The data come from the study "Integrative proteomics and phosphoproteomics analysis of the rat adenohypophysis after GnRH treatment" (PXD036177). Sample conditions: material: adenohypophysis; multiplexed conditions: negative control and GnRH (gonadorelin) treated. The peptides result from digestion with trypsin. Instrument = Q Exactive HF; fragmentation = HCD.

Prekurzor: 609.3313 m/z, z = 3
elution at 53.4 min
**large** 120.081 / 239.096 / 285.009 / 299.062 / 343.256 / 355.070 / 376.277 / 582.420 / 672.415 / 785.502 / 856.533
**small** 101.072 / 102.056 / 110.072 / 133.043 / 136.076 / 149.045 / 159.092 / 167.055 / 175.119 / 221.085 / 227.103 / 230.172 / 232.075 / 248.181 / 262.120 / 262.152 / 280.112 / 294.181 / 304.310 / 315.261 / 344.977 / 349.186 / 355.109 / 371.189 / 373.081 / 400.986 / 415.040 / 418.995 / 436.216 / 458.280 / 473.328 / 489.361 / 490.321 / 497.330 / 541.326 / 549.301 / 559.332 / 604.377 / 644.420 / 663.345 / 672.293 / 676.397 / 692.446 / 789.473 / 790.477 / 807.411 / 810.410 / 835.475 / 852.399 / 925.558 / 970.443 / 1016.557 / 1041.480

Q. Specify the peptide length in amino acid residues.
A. Residues: 14.

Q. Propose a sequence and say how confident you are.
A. [TMT6plex]-LDTLLAC[Carbamidomethyl]FNLSSSR
Estimated confidence: 0.99
Next best: -

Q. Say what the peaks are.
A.
ion	m/z
imm(F)	120.08
imm(C(cam))	133.04
y1	175.12
intact tag	230.17
y2	262.15
a1	315.26
b1	343.26
y3	349.19
y4	436.22
b2	458.28
y5	549.30
b3	559.33
a4	644.42
y6	663.35
b4	672.42
b5	785.50
y7	810.41
b6	856.53
y8	970.44
b7	1016.56
y9	1041.48